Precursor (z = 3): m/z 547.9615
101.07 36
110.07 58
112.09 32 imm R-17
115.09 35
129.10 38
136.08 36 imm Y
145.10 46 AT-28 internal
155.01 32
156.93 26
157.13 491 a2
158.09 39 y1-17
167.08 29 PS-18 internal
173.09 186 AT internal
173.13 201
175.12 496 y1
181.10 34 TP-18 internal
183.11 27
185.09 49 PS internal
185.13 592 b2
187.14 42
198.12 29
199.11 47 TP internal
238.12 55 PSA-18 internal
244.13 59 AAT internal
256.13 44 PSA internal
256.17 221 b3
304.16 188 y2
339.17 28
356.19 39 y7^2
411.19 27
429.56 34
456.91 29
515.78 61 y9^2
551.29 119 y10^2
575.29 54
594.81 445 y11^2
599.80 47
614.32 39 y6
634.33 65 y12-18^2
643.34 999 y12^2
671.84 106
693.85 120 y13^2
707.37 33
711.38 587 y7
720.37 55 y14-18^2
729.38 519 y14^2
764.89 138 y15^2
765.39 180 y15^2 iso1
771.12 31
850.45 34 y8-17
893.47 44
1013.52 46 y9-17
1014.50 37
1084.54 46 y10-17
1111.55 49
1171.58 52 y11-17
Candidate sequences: {"LAATPSAYRPPAAAER": "99%"}
Mass error: -0.5 ppm; Matched intensity: 86%; Source protein: Eukaryotic translation initiation factor 3 subunit A (eif3a, Q7RWT1); Location: 902-917; Taxon: Neurospora crassa; Order not fixed by the main ion series: Y8-R9, P11-A14

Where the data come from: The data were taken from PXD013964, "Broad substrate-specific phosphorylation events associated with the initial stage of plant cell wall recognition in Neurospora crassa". Species: Neurospora crassa. The sample: strain: FGSC 2489; genotype: wild type; medium: Vogel's salts, pre-grown on 2% sucrose; treatment: D-xylose; dose: 2 mM; time: 2 minute. Enzyme: trypsin. Note that the instrument was Q Exactive.